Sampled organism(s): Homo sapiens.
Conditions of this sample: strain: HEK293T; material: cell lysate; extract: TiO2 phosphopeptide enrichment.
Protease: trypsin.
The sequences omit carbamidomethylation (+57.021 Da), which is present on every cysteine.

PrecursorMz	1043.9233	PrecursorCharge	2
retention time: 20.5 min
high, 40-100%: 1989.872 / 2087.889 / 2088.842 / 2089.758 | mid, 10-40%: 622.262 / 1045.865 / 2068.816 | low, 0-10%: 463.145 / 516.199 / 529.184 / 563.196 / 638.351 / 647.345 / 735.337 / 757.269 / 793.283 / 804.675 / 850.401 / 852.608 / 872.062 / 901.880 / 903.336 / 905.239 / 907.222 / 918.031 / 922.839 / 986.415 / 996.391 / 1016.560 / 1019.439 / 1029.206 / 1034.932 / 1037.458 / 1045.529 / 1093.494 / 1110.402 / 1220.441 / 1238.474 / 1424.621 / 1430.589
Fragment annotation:
622.262,y5
735.337,y6 +L
1037.458,y9 +STN
563.196,b6
793.283,b8 +TE
1238.474,b12
1019.439,y9-H2O
903.336,b9-H2O
1220.441,b12-H2O
1034.932,parent-H2O++
Proposed peptide: SDGSDTTEQESTNLPS(+79.97)PNK (probable)
Modifications: phosphorylation on S16; Calculated monoisotopic mass: 2085.8376 Da; Error: -2.6 ppm; Share of listed intensity explained: 14%; Source protein: Very large A-kinase anchor protein (CRYBG3, Q68DQ2); Observed mass: 2085.832 Da; Order taken from the database: S1-T6, T7-E8, Q9-E10, S11-T12, P15-K19